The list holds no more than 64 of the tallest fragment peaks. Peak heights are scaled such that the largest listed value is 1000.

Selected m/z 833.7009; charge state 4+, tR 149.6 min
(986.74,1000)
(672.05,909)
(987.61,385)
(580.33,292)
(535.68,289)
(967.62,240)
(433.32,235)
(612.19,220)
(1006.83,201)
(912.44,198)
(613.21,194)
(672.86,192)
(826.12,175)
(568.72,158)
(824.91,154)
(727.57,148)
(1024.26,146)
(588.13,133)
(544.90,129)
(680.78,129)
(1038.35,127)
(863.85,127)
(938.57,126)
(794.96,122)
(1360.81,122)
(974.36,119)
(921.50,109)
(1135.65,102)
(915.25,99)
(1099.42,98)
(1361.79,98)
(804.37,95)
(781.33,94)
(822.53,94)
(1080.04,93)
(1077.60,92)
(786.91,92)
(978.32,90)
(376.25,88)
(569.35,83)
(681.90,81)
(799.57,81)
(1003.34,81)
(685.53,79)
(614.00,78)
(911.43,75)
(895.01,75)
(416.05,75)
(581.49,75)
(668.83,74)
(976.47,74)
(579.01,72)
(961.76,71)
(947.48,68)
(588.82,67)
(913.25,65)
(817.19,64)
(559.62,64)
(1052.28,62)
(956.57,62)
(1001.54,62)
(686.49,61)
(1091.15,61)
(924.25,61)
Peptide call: [+229.1629]-VDSSVLGSLSSVPLTGFSFSPGNSSLFGK[+229.1629] (90%)
Chemical formula: C145[13C]8H241N33[15N]2O47 | Theoretical neutral mass: 3330.7753 Da | Error: -0.2 ppm | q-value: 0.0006 | Protein match: Nuclear pore complex protein Nup50 (NUP50, Q9UKX7) | Taxon: Homo sapiens
Assignments: 376.25 [y_1], 433.32 [y_2], 580.33 [y_3], 581.49 [y_3 iso1], 672.05 [b_12-18(2+)], 685.53 [y_11(2+)], 956.57 [b_8-18], 974.36 [b_8], 986.74 [y_17(2+)], 1038.35 [y_8], 1080.04 [y_19(2+)], 1099.42 [b_20(2+)], 1135.65 [y_9], 1360.81 [b_12], 1361.79 [b_12 iso1]

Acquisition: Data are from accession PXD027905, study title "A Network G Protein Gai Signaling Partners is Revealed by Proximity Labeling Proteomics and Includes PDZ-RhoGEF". Species of origin: Homo sapiens. The proteins had been digested by trypsin. Fragment spectra were generated by CID and measured on Orbitrap Fusion. The fragment scans are low resolution (about ±0.5 m/z).